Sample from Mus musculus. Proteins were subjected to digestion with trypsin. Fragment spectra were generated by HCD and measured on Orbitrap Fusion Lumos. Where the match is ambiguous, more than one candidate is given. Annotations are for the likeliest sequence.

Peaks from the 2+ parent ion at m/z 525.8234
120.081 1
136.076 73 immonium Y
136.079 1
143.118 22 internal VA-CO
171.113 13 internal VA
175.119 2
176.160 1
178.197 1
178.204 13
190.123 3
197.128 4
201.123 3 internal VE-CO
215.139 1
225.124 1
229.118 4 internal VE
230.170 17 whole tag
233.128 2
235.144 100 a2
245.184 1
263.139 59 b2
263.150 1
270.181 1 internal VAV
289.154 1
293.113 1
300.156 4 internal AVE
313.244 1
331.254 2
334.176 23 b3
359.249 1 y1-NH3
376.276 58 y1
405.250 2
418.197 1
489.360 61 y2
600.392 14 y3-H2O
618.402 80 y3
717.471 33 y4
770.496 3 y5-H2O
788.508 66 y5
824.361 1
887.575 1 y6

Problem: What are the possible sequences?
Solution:
* YVAVELK(+229.16), 0.99

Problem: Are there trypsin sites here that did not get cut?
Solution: There are none.